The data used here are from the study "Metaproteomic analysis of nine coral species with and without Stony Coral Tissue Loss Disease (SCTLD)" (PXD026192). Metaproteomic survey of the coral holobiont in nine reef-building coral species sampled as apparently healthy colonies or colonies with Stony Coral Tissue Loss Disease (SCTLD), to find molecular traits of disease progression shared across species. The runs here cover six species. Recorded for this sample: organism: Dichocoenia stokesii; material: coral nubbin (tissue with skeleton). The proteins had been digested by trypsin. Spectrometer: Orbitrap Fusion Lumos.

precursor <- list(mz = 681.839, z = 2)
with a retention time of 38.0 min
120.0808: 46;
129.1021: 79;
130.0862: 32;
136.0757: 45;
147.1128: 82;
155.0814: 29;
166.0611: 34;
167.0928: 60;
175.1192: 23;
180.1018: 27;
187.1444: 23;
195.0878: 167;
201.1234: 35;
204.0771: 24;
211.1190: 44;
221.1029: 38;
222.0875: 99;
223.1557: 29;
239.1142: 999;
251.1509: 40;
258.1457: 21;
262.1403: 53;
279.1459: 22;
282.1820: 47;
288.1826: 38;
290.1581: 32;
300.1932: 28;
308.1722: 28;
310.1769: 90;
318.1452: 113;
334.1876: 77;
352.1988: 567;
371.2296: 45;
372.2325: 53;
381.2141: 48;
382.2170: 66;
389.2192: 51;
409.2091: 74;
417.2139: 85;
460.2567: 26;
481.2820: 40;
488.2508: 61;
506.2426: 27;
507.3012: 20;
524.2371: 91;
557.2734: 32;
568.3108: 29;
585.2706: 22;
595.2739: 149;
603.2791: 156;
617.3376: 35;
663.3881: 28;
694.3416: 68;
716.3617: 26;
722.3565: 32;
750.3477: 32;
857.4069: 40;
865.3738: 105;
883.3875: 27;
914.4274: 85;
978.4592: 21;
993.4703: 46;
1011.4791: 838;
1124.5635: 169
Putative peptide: THLPGYVADFDK
How sure: 99%
Matched intensity: 73%
Observed mass: 1361.663 Da
What each peak is: b2 (239.1142), y9 (1011.4791), b3 (352.1988), y10 (1124.5635), internal PGYVAD (603.2791), y5 (595.2739), internal PGY (318.1452), y4 (524.2371), internal PGYV (417.2139), y8 (914.4274), y1 (147.1128), y1-H2O (129.1021), b3-H2O (334.1876), y3 (409.2091), y6 (694.3416), internal PGYVA (488.2508), y2 (262.1403), immonium F (120.0808), y9-H2O (993.4703), immonium Y (136.0757), a2 (211.1190), y7 (857.4069), internal HL (251.1509), b2-H2O (221.1029), y1-NH3 (130.0862), internal HL-CO (223.1557), internal PG (155.0814), y9++ (506.2426)